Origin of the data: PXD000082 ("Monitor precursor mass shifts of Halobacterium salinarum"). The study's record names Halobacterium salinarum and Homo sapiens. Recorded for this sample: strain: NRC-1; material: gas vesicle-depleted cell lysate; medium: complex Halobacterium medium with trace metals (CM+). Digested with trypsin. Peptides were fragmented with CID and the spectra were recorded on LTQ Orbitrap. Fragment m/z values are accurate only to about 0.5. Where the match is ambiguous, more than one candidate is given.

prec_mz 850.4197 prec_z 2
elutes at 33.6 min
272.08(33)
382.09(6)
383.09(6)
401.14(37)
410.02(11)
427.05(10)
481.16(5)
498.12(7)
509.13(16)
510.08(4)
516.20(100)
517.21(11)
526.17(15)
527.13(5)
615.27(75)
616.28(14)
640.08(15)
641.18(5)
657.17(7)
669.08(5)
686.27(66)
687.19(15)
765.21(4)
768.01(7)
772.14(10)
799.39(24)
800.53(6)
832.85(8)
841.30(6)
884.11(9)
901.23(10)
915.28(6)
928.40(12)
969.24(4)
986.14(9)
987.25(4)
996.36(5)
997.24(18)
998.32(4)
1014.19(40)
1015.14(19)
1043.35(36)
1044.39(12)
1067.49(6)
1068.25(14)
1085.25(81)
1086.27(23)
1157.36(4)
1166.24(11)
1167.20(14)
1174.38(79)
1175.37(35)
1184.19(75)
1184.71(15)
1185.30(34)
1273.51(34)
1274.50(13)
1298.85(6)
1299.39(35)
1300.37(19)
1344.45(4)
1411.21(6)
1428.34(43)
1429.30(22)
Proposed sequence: VAANAVMDELAVDEPR
Confidence: almost certain
Modified residues: none
Elemental formula: C71H118N20O26S
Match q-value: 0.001
Protein match: Thiamine thiazole synthase (thi4, Q9HMC7)
Precursor neutral mass: 1698.825 Da
Order taken from the database: V1-A2, A3-N4, P15-R16
Ions assigned:
516.20	y4
1085.25	b11
1174.38	y10
615.27	y5
686.27	y6
1428.34	b14
1014.19	b10
401.14	y3
1043.35	y9
1299.39	b13
1175.37	y10 isotope
1273.51	y11
272.08	y2
799.39	y7
1086.27	b11 isotope
1429.30	b14 isotope
1015.14	b10 isotope
1300.37	b13 isotope
997.24	b10-NH3
509.13	b6-NH3
640.08	b7-NH3
687.19	y6 isotope
526.17	b6
1184.71	b12
616.28	y5 isotope
1068.25	b11-NH3
1274.50	y11 isotope
1044.39	y9 isotope
928.40	y8
517.21	y4 isotope
410.02	b5-NH3
901.23	b9
427.05	b5
772.14	b8
657.17	b7
800.53	y7 isotope
1067.49	b11-H2O
841.30	precursor-H2O²⁺
996.36	b10-H2O
527.13	b6 isotope
641.18	b7-NH3 isotope
669.08	y6-NH3
1157.36	y10-NH3
1344.45	y12
510.08	b6-NH3 isotope
765.21	y14²⁺
998.32	b10-NH3 isotope